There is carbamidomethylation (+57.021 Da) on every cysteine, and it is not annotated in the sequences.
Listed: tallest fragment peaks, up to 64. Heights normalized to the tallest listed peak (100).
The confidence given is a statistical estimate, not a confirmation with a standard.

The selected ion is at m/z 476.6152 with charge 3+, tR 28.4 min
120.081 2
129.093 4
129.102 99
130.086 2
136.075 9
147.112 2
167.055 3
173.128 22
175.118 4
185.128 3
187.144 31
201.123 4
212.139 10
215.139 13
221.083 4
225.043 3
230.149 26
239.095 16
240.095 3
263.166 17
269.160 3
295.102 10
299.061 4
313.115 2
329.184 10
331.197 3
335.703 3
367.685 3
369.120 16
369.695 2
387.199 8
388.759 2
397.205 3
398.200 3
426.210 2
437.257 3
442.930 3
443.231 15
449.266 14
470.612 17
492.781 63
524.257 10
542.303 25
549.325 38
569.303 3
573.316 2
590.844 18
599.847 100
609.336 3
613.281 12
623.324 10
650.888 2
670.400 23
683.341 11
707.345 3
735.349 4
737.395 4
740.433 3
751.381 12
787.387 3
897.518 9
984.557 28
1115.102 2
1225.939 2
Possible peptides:
1. TKTLSGGIKVNGPR 99%
Mods: none | Chemical formula: C61H110N20O19 | Calculated monoisotopic mass: 1426.8256 Da | Precursor mass error: -1.3 ppm | Explained intensity: 60% | Cleavages seen: 9 of 13 | Measured neutral mass: 1426.824 Da | Order not shown by the fragments: G6-I8, N11-P13
Peak annotations: 175.12 (y1+), 443.23 (y4+), 542.30 (y5+), 670.40 (y6+), 335.70 (y6++), 897.52 (y9+), 449.27 (y9++), 984.56 (y10+), 492.78 (y10++), 549.33 (y11++), 599.85 (y12++), 442.93 (y13+++), 230.15 (b2+), 331.20 (b3+), 426.21 (y4-NH3+), 590.84 (y12-H2O++), 212.14 (b2-H2O+), 740.43 (b8-H2O+), 470.61 (parent-H2O+++), 173.13 (LS-CO internal), 187.14 (TL-CO internal), 201.12 (LS internal), 215.14 (TL internal)

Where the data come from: Species: Homo sapiens. Digestion: trypsin. MS/MS fragmentation: HCD.